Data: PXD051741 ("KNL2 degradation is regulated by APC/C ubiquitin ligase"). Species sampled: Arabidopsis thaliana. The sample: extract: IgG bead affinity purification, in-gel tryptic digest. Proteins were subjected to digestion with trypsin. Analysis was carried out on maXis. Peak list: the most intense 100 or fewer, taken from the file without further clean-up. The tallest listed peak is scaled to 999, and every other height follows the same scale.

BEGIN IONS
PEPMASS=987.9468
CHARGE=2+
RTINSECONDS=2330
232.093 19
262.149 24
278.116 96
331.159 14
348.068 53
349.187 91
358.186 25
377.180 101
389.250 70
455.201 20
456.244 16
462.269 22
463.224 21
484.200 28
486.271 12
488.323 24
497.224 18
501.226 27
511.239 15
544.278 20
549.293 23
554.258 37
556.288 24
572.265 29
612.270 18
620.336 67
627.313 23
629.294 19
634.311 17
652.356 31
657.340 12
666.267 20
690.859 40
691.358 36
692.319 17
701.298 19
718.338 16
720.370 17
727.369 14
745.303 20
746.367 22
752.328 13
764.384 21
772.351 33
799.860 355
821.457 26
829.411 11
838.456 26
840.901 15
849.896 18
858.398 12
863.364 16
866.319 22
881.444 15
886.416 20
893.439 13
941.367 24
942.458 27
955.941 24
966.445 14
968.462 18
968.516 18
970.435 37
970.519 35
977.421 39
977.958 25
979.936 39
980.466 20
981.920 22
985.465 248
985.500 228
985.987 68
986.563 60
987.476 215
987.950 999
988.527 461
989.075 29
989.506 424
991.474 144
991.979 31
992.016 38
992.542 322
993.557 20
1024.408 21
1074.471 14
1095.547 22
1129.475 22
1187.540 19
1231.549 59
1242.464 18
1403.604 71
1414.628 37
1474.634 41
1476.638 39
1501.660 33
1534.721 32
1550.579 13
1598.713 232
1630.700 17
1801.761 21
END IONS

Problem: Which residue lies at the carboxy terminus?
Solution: It is arginine (R).

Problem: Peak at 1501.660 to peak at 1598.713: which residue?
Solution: The match is proline (P): gap 97.053, residue mass 97.053.

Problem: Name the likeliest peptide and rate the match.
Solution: GGYVPSGDM[Oxidation]QSM[Oxidation]IASSLSR (confidence 0.98)

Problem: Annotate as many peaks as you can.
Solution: 262.15 y2 | 278.12 b3 | 349.19 a4 | 377.18 b4 | 462.27 y4 | 549.29 y5 | 620.34 y6 | 799.86 y15^2 | 987.95 p^2 | 1095.55 y10 | 1242.46 b12 | 1414.63 y13 | 1501.66 y14 | 1534.72 y15-CH4SO | 1598.71 y15

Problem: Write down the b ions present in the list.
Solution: b3, b4 and b12.

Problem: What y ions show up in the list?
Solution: y2, y4, y5, y6, y10, y13, y14 and y15.

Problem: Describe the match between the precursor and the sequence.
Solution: Against the calculated m/z of 987.9484, the error is -1.6 ppm.

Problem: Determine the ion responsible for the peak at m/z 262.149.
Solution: The identity of the m/z 262.149 peak is y2: the last 2 residues (SR), charge 1+.